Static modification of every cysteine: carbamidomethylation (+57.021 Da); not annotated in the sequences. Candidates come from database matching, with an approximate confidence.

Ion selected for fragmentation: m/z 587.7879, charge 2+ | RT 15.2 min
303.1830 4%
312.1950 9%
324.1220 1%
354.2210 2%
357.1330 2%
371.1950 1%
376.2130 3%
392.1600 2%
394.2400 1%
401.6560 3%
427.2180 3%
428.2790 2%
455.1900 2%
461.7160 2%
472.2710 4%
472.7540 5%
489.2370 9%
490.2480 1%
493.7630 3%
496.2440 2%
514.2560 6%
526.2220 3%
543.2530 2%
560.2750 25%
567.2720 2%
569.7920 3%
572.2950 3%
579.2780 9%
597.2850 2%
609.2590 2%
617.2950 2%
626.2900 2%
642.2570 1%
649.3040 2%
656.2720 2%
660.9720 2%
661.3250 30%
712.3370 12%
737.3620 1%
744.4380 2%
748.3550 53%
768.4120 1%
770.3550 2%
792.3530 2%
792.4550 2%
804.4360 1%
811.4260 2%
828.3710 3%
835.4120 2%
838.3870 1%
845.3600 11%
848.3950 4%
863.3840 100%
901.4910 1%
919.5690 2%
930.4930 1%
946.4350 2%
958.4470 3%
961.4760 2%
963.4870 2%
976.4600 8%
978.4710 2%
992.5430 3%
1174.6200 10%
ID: [Formyl]-GIIDSTAGEQR, probability 0.85
PTMs: formylation on the N-terminus; Monoisotopic mass: 1173.5626 Da; Precursor error: -1.1 ppm; Protein: Plasma membrane calcium-transporting ATPase 4 (Atp2b4, Q6Q477); Location: 768-778; Species: Mus musculus
Ions assigned: y2 at 303.1830; b3 at 312.1950; b4 at 427.2180; y4 at 489.2370; b5-H2O at 496.2440; b5 at 514.2560; y5-NH3 at 543.2530; y5 at 560.2750; parent-NH3++ at 579.2780; b6-H2O at 597.2850; y6 at 661.3250; y7 at 748.3550; y8-H2O at 845.3600; y8 at 863.3840; y9-H2O at 958.4470; y9 at 976.4600

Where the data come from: The sample derives from Mus musculus. The sample: extract: BONCAT-labelled protein enrichment (DBCO beads). The protein sample was treated with trypsin for digestion. Note that the instrument was timsTOF Pro.